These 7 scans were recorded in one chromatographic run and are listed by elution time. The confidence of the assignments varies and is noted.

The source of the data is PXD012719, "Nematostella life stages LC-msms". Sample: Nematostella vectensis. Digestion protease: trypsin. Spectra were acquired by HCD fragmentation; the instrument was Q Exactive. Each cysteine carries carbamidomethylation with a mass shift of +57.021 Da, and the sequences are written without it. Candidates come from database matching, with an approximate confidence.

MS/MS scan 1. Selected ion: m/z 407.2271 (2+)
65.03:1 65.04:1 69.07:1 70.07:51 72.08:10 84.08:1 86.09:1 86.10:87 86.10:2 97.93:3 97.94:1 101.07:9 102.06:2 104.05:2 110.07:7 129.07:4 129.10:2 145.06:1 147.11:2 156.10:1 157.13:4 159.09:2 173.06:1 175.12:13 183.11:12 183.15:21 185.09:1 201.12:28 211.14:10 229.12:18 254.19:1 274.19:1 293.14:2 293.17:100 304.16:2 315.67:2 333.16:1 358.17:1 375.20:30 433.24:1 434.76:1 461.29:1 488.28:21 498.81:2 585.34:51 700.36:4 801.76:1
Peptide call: IDPLAER (prob. 99%)
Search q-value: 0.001
Ions assigned:
imm P: 70.07
imm L/I: 86.10
imm E: 102.06
y1: 175.12
int. PL-CO: 183.15
a2: 201.12
int. PL: 211.14
b2: 229.12
y5 2+: 293.17
y2: 304.16
y3-NH3: 358.17
y3: 375.20
y4: 488.28
y5: 585.34
y6: 700.36

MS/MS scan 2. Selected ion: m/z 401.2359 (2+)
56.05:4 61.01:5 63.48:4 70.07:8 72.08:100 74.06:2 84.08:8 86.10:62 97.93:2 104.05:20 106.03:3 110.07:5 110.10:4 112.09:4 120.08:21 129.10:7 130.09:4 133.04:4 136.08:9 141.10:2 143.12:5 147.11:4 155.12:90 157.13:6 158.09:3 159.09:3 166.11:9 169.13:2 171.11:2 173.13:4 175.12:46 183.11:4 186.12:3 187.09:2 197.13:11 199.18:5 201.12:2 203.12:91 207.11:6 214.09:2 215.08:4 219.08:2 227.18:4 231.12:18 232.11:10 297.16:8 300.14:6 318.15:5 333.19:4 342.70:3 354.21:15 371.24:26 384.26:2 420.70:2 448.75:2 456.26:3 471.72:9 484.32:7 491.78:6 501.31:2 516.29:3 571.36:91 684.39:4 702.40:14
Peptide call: VAM[+15.9949]LVRP (prob. 40%)
Ions assigned:
imm P: 70.07
imm V: 72.08
imm L/I: 86.10
imm M: 104.05
imm R-NH3: 112.09
a2: 143.12
b2: 171.11
b3-H2O: 300.14
b3: 318.15
y3-NH3: 354.21
y3: 371.24
y4: 484.32
y6: 702.40

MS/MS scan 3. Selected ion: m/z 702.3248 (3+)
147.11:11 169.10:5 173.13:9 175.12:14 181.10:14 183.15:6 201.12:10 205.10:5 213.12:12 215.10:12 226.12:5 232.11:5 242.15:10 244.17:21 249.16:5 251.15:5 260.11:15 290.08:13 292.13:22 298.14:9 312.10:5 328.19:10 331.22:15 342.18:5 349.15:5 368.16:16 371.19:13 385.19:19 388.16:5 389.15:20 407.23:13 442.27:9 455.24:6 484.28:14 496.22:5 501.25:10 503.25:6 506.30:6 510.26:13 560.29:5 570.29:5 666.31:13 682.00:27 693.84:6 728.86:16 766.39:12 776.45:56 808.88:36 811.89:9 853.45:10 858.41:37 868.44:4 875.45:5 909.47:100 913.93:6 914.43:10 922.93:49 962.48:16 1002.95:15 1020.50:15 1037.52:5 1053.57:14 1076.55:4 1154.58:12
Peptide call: VCEVCAAYLSLYDNDRR via the M+1 peak (prob. 99%)
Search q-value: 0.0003
Taxon: Nematostella vectensis
Ions assigned:
y1: 175.12
a2: 232.11
b2: 260.11
y2: 331.22
b3: 389.15
y4: 560.29
y12 2+: 728.86
y13 2+: 808.88
y14 2+: 858.41
y15-H2O 2+: 913.93
y15-H2O 2+ M+1: 914.43
y15 2+: 922.93
y16 2+: 1002.95
y8-H2O: 1020.50

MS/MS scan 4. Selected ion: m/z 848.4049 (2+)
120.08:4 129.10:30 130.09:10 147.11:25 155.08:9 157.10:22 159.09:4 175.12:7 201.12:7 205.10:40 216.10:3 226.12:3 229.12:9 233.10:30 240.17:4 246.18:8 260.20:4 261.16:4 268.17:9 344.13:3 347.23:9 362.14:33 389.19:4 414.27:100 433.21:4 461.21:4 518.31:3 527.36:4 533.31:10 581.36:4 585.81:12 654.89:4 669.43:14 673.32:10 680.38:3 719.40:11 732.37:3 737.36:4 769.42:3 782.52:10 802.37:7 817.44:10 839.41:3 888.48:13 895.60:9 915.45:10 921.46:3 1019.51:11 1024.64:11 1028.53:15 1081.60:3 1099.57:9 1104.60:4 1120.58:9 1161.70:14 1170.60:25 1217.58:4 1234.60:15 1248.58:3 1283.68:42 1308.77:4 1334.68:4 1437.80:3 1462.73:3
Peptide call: TMEVNTMAHFWTVK via the M+1 peak (prob. 99%)
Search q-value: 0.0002
Ions assigned:
imm F: 120.08
y1-H2O: 129.10
y1-NH3: 130.09
y1: 147.11
imm W: 159.09
a2: 205.10
b2: 233.10
y2: 246.18
b3-H2O: 344.13
y3: 347.23
b3: 362.14
a4: 433.21
b4: 461.21
y4: 533.31
y5: 680.38
y6: 817.44
precursor-NH3 2+: 839.41
y7: 888.48
y8: 1019.51
y9: 1120.58
y10-NH3: 1217.58
y10: 1234.60
y12: 1462.73

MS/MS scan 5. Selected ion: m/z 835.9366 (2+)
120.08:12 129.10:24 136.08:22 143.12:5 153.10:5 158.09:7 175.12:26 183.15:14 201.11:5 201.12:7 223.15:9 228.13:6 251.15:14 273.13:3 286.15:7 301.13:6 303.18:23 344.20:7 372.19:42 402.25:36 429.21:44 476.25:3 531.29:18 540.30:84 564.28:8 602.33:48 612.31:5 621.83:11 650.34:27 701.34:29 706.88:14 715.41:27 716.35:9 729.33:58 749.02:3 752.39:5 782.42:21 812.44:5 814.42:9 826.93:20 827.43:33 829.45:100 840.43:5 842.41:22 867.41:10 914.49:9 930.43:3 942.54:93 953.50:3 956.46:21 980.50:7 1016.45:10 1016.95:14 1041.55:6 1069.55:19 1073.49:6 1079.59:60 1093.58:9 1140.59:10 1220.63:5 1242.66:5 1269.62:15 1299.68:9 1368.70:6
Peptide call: no confident match

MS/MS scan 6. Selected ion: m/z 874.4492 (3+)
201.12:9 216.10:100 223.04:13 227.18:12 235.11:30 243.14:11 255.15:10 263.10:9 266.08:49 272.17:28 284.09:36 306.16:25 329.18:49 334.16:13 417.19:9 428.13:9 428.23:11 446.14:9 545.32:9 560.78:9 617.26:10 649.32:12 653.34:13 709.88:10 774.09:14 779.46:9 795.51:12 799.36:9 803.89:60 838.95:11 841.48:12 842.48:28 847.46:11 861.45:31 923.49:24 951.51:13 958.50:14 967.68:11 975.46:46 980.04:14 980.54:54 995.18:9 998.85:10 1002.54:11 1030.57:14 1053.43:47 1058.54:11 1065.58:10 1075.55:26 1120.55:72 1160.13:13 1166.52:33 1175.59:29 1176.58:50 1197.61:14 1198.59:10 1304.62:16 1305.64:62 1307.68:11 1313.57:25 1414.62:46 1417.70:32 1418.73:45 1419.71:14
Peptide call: DFDNGILGLAWIGKPNFLGGICSR via the M+1 peak (prob. 60%); alternatively DFDN[+0.9840]GILGLAWIGKPNFLGGICSR (prob. 20%)
Ions assigned for the first candidate:
a2: 235.11
b2: 263.10
y10 2+: 560.78
y6: 649.32
y12 2+: 653.34
y13 2+: 709.88
y17 2+: 923.49
y18 2+: 980.04
y18 2+ M+1: 980.54
y10: 1120.55

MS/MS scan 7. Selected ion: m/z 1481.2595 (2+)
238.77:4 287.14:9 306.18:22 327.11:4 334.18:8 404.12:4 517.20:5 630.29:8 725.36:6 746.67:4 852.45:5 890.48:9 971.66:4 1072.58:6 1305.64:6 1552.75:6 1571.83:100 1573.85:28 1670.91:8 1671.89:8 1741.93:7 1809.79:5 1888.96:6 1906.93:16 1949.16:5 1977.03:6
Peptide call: LLCGADLLESFAVPGLWLDSDIESIVK via the M+1 peak (prob. 60%)
Ions assigned:
int. CGAD: 404.12
b6: 630.29
b7-H2O: 725.36
y8: 890.48
y14: 1571.83
y15: 1670.91
y16: 1741.93